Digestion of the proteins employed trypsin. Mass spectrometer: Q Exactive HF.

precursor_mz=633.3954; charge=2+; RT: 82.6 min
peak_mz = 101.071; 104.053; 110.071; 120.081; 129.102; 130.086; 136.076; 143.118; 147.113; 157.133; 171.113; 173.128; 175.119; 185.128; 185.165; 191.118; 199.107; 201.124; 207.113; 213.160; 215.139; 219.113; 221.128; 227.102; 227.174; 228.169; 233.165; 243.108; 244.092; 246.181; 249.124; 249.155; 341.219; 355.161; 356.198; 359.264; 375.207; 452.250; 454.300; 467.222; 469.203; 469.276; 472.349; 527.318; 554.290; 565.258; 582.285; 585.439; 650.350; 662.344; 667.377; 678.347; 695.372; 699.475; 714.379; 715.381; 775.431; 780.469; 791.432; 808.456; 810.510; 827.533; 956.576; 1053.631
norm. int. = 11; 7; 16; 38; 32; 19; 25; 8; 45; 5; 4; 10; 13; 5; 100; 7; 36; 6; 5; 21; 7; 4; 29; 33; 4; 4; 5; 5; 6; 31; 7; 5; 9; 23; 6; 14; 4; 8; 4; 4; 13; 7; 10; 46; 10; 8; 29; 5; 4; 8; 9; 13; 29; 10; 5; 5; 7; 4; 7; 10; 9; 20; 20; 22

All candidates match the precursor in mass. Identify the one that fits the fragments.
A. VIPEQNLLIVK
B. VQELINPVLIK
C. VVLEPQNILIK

The answer is VIPEQNLLIVK, option A.

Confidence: almost certain, 99%
Annotation:
| m/z | ion |
|---|---|
| 185.165 | a2 |
| 527.318 | y9++ |
| 147.113 | y1 |
| 129.102 | y1-H2O |
| 246.181 | y2 |
| 695.372 | internal-PEQNLL |
| 582.285 | internal-PEQNL |
| 355.161 | internal-PEQ |
| 1053.631 | y9 |
| 213.160 | b2 |
| 827.533 | y7 |
| 956.576 | y8 |
| 130.086 | y1-NH3 |
| 359.264 | y3 |
| 469.203 | internal-PEQN |
| 101.071 | immonium Q |
| 472.349 | y4 |
| 699.475 | y6 |
| 341.219 | internal-NLL |
| 810.510 | y7-NH3 |
| 469.276 | internal-QNLL |
| 585.439 | y5 |
| 454.300 | internal-NLLI |
| 228.169 | y2-H2O |